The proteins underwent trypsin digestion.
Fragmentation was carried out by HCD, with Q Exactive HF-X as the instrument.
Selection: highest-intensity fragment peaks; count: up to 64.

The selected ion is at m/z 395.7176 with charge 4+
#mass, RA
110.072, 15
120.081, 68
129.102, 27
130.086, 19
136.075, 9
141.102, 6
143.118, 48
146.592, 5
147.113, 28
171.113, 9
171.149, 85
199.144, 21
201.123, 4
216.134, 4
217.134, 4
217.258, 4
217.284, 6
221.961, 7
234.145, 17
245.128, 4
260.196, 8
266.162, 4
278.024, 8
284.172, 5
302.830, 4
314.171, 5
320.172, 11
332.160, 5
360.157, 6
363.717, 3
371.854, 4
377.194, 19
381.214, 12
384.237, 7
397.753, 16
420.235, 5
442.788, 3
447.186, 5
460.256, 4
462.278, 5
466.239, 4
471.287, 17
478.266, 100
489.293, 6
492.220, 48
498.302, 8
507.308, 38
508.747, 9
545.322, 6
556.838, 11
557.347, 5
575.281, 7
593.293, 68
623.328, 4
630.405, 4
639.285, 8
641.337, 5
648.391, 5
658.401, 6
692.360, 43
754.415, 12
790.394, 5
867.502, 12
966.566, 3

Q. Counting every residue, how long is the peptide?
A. 12 residues in total.

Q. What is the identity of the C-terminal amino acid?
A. The residue is lysine (K).

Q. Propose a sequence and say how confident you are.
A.
  RYGDFFIRQIHK | 99%

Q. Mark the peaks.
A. 110.072 = imm. H, 120.081 = imm. F, 129.102 = y1-H2O+, 130.086 = y1-NH3+, 136.075 = imm. Y, 147.113 = y1+, 266.162 = y2-H2O+, 284.172 = y2+, 320.172 = b2+, 377.194 = b3+, 397.753 = y6++, 471.287 = y7++, 492.220 = b4+, 545.322 = int(FIRQ), 639.285 = b5+
Further peaks fit a co-eluting peptide: VVDPFSK (2+, m/z 396.22): 199.144 = b2+, 234.145 = y2+, 314.171 = b3+, 381.214 = y3+, 478.266 = y4+, 593.293 = y5+, 692.360 = y6+